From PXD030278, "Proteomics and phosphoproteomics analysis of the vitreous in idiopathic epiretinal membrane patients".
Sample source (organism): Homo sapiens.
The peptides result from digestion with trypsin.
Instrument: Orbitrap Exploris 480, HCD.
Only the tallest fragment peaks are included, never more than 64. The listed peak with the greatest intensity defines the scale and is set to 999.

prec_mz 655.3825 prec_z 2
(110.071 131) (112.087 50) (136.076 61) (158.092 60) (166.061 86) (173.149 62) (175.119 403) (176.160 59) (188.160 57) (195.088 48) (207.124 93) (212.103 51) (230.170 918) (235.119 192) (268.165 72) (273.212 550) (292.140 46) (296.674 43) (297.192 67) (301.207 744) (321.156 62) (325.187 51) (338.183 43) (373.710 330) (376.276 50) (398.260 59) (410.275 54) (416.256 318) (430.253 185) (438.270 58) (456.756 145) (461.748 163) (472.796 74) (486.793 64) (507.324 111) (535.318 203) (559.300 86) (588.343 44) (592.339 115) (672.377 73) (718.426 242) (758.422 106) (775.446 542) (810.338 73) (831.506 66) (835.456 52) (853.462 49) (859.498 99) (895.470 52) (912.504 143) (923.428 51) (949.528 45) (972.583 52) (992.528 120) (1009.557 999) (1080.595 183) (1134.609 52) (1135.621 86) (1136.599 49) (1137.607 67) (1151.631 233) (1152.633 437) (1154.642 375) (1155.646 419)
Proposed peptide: (+229.16)-APHGPGLIYR, 99%
Cleavages seen: 8 of 9 | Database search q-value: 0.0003 | Termini: one end was not made by the enzyme
Marked peaks:
m/z 175.119: y1+
m/z 338.183: y2+
m/z 718.426: y6+
m/z 775.446: y7+
m/z 912.504: y8+
m/z 456.756: y8++
m/z 1009.557: y9+
m/z 301.207: b1+
m/z 398.260: b2+
m/z 535.318: b3+
m/z 592.339: b4+
m/z 373.710: b6++
m/z 859.498: b7+
m/z 430.253: b7++
m/z 972.583: b8+
m/z 486.793: b8++
m/z 158.092: y1-NH3+
m/z 321.156: y2-NH3+
m/z 758.422: y7-NH3+
m/z 895.470: y8-NH3+
m/z 992.528: y9-NH3+
m/z 273.212: a1+
m/z 507.324: a3+
m/z 831.506: a7+
m/z 195.088: internal HG
m/z 207.124: internal PH-CO
m/z 212.103: internal GPG
m/z 235.119: internal PH
m/z 268.165: internal PGL
m/z 292.140: internal PHG
m/z 325.187: internal GPGL
m/z 559.300: internal PHGPGL
m/z 110.071: imm H
m/z 112.087: imm R-NH3
m/z 136.076: imm Y
m/z 230.170: intact tag